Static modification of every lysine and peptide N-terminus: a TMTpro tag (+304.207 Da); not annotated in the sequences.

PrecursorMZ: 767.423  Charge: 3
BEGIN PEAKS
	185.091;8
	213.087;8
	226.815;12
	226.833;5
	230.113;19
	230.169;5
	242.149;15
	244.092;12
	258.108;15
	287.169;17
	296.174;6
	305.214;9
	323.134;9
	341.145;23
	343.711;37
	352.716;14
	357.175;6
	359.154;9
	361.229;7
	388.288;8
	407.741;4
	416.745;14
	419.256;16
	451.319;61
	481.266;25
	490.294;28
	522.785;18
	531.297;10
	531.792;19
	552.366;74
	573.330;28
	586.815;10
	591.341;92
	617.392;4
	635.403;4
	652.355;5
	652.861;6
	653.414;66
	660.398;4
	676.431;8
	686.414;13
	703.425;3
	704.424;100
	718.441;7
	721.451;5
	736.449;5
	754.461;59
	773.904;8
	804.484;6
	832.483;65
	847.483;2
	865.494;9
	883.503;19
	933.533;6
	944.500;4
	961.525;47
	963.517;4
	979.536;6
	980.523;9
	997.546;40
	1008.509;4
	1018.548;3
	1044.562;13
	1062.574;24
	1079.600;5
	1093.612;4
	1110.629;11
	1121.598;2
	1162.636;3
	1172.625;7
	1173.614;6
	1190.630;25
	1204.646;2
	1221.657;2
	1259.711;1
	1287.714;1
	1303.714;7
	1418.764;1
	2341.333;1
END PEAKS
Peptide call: NATLQETQINETTTK (0.99)
Mods: only the fixed ones; Matched intensity: 76%; Bond coverage: 14 of 14; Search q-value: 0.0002; Source protein: Phenylalanine--tRNA ligase beta subunit (pheT, Q6MMJ1); Residues: 785-799
Peak annotations:
ion	m/z
int. TQ	230.11
int. LQ	242.15
int. NE	244.09
int. QE	258.11
intact tag	305.21
int. QET-H2O	341.15
int. INE	357.18
int. QET	359.15
b1	419.26
y1	451.32
b2	490.29
y2	552.37
b3-H2O	573.33
b3	591.34
y3-H2O	635.40
y3	653.41
a4	676.43
b4-H2O	686.41
b4	704.42
y4-H2O	736.45
y4	754.46
a5	804.48
b5	832.48
y5-H2O	865.49
y5	883.50
a6	933.53
b6-NH3	944.50
b6	961.53
y6-H2O	979.54
y6-NH3	980.52
y6	997.55
b7-H2O	1044.56
b7	1062.57
y7-NH3	1093.61
y7	1110.63
a8	1162.64
b8-H2O	1172.63
b8-NH3	1173.61
b8	1190.63
y8-NH3	1221.66
b9	1303.71

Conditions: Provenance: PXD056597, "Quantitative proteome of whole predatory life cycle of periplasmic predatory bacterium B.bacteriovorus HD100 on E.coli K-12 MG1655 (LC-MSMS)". Source organism: Bdellovibrio bacteriovorus HD100. Experimental condition: strain: HD100 and K-12 MG1655; material: cell pellet; genotype: wild type; medium: Ca/HEPES buffer. Cleaved with trypsin. Instrument | Orbitrap Fusion Lumos.